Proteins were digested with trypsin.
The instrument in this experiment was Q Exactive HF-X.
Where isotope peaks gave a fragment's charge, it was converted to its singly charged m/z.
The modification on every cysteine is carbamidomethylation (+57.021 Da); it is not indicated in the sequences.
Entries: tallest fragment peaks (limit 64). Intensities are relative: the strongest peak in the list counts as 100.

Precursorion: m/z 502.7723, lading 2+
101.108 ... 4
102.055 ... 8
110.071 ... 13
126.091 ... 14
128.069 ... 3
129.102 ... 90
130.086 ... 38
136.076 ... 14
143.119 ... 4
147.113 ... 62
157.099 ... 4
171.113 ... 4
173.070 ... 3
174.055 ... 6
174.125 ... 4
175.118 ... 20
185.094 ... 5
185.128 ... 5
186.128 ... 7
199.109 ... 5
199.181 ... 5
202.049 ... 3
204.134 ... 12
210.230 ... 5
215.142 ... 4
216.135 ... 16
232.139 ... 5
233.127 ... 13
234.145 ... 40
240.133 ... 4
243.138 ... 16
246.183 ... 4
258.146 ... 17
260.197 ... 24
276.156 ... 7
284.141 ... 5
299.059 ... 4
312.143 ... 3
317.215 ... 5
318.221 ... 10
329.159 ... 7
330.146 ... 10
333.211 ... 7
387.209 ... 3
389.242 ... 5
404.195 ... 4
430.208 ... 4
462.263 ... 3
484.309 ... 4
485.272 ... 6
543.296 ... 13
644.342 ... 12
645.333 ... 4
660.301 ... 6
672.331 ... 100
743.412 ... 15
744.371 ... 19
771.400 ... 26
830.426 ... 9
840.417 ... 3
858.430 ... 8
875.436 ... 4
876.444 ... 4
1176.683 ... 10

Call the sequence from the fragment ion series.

The precursor m/z of 502.7723 at charge 2+ translates to a neutral mass of 1003.530 Da.

y series, C-terminal residue first, counted from water plus a proton (19.018):
y1 147.113: +128.095 = K
y2 234.145: +87.032 = S
y3 333.211: +99.066 = V
y4 462.263: +129.052 = E
Last y ion to whole peptide (MH+): 542.27 = a stretch of undetermined residues

The b series goes from the N-terminus, and its starting value is a proton (1.007):
b? 329.159: +328.152 = a stretch of undetermined residues
b? 430.208: +101.049 = T
b? 543.296: +113.088 = L/I
b? 672.331: +129.035 = E
b? 771.400: +99.069 = V
b? 858.430: +87.030 = S
What remains between the final b ion and the whole peptide (MH+, less water)? 128.10 = K

Together the steps give [328.152 Da]TLEVSK, with each open stretch written as its mass. I and L are not distinguished.

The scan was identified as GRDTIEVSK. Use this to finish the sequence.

The gap of 328.152 is GRD, calculated 328.150.
The peptide's calculated mass is 1003.530 Da.

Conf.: 99%
Peak assignments: 672.331 is b6 | 129.102 is y1-H2O | 147.113 is y1 | 234.145 is y2 | 130.086 is y1-NH3 | 771.400 is b7 | 216.135 is y2-H2O | 543.296 is b5 | 858.430 is b8 | 102.055 is imm(E) | 333.211 is y3 | 329.159 is b3 | 430.208 is b4 | 101.108 is imm(K) | 387.209 is y7-H2O 2+ | 462.263 is y4 | 840.417 is b8-H2O